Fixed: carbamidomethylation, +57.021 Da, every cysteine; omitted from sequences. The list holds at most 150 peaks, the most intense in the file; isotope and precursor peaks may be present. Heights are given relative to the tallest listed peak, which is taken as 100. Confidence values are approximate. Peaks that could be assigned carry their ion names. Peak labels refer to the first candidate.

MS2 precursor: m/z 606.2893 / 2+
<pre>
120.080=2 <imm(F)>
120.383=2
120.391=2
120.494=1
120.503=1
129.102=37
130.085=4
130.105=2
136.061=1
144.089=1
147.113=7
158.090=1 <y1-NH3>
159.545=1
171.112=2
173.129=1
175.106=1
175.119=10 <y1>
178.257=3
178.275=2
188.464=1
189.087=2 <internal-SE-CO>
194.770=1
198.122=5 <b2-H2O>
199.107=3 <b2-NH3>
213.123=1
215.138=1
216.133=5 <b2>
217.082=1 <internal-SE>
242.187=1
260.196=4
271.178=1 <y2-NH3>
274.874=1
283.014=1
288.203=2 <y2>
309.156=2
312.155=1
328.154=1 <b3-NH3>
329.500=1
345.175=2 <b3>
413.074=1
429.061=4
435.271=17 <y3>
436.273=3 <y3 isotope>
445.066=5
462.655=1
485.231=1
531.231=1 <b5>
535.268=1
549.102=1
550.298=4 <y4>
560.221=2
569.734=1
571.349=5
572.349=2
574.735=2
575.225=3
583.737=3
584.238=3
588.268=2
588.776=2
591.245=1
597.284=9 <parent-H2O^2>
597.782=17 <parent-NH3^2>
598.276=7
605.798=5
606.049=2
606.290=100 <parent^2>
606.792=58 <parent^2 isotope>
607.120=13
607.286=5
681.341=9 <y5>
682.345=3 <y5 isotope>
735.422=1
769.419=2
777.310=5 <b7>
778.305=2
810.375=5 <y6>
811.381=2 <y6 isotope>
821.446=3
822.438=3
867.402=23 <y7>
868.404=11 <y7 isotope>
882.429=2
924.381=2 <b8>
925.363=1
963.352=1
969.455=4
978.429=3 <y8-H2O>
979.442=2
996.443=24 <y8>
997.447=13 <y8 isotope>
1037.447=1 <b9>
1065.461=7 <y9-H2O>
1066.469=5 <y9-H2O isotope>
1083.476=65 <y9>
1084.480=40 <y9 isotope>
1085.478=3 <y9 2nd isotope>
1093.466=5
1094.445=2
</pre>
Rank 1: KSEGEMDFLR, probability 99%
Elemental formula: C51H82N14O18S
Calculated monoisotopic mass: 1210.5652 Da
Error: -1.0 ppm
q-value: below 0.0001
Protein match: Eukaryotic translation initiation factor 3 subunit L (Eif3l, Q8QZY1)

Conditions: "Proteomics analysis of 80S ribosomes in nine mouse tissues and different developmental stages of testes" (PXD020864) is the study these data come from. The sample was obtained from Mus musculus. Sample conditions: material: liver; time: adult; extract: 80S ribosome (monosome) proteins. Cleaved with trypsin. Instrument and fragmentation method: Orbitrap Fusion Lumos, HCD.